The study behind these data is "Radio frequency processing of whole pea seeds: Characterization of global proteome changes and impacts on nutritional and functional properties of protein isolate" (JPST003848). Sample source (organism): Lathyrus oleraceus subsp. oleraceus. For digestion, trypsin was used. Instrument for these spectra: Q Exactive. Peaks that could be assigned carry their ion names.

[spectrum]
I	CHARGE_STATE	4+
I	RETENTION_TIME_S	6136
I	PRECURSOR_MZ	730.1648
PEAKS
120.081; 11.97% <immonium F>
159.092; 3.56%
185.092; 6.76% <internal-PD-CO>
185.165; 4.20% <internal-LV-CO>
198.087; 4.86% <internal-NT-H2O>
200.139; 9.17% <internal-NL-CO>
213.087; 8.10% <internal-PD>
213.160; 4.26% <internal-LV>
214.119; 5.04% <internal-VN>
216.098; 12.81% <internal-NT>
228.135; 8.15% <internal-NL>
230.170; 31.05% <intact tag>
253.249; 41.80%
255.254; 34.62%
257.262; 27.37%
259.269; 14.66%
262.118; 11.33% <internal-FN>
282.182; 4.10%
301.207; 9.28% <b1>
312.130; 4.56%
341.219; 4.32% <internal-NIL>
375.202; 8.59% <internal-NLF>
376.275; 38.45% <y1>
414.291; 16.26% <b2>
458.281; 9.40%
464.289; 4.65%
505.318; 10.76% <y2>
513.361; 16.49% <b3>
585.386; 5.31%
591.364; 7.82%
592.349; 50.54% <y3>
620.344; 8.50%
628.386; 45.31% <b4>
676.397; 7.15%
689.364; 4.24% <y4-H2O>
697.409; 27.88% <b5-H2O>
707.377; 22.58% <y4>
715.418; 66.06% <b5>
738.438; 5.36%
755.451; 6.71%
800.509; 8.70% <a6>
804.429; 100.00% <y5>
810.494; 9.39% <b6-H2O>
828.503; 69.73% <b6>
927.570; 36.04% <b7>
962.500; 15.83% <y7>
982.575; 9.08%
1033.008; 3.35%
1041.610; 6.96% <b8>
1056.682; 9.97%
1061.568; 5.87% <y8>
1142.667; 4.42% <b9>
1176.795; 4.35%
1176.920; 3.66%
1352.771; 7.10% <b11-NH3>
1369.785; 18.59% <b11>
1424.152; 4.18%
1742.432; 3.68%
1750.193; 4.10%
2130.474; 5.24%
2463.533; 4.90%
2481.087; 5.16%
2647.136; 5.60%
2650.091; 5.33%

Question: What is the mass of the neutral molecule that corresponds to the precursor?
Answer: 2916.630 Da, obtained as 4 × (m/z − 1.00728).

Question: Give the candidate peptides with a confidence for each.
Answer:
1. (tmt)-ALVDSLVNTNLFNILVSAPDSEK(tmt): near certain, 99%

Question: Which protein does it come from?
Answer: Survival protein SurE-like phosphatase/nucleotidase domain-containing protein (KIW84_046437, A0A9D4XRL4, Pisum sativum), residues 28 to 50.

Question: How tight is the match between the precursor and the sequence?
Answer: By calculation the m/z is 730.1626, which means an error of +3.0 ppm.